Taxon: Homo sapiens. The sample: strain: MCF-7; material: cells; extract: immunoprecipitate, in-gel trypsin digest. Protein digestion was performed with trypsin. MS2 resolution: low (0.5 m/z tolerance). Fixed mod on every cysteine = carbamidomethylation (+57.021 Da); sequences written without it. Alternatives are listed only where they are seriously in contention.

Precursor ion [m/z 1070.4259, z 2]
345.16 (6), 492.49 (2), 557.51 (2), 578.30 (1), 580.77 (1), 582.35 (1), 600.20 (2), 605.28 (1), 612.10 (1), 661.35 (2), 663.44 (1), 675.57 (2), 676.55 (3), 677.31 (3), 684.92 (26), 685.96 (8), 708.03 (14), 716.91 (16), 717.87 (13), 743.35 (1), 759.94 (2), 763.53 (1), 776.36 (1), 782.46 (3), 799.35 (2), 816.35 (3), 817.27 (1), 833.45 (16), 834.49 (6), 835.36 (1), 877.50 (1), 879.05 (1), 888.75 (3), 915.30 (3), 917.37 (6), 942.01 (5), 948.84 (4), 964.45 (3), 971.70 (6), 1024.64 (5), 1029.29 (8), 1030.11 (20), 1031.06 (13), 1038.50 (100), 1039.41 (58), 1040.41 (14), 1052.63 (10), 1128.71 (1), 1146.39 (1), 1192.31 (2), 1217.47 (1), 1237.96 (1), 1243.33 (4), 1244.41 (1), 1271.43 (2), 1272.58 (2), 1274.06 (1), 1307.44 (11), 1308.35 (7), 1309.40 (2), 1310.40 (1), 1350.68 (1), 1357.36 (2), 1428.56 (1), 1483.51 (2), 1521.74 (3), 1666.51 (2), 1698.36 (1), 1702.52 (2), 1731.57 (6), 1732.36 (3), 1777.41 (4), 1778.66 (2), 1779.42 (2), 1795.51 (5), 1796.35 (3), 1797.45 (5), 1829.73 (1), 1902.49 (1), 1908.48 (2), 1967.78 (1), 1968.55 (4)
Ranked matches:
1. (+42.01)-SNGYEDHM(+15.99)AEDCRGDIGR (strong, 90%)
Matched intensity: 20%
Cleavages seen: 5 of 17
Protein: ELAV-like protein 1 (ELAVL1, Q15717)
Protein positions: 2-19
Taxon: Homo sapiens
Order taken from the database: S1-N2, G3-D6, H7-D11, C12-D15, G17-R18
Explained peaks: y3+ = 345.16 | b6+ or y12-H2O++ = 708.03 | y12++ = 716.91 | y7-NH3+ = 816.35 | y7+ = 833.45 | y7+ M+1 = 834.49 | y16++ = 948.84 | a8+ = 964.45 | b11+ = 1307.44 | b11+ M+1 = 1308.35 | b15-H2O+ = 1777.41 | b15+ = 1795.51 | b15+ M+1 = 1796.35 | b16+ = 1908.48